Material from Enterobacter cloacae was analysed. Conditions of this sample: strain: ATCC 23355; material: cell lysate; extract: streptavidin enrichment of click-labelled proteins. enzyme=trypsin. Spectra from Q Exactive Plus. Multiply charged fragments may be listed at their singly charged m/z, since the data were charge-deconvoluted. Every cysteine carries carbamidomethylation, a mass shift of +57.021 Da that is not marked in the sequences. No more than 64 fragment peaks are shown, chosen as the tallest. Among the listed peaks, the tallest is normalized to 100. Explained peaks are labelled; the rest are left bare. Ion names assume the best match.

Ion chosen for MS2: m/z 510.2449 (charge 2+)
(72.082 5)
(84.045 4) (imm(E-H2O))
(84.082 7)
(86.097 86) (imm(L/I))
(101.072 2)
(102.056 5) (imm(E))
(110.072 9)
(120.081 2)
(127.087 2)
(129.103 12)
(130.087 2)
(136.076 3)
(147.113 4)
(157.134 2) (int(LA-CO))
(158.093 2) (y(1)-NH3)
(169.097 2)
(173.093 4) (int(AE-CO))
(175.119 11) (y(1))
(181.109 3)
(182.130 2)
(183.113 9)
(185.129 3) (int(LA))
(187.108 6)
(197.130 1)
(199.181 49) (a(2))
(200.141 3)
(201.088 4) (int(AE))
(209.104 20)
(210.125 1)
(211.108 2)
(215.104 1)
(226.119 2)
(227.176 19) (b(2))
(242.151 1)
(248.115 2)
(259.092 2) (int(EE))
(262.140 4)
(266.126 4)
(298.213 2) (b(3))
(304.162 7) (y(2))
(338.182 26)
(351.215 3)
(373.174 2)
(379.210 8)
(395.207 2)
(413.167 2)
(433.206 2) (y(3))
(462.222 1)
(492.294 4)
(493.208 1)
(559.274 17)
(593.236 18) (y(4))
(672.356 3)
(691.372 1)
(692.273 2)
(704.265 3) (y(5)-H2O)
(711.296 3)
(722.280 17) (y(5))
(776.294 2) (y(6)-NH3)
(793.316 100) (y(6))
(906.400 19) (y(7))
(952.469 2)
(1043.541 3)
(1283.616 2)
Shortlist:
1. LLAECEER (0.99)
Modified residues: only the fixed ones
Elemental formula: C41H70N12O16S
Calculated mass: 1018.4753 Da
Error: -0.1 ppm
Matched intensity: 65%
Bond coverage: 7 of 7
Residues the ladder does not order: none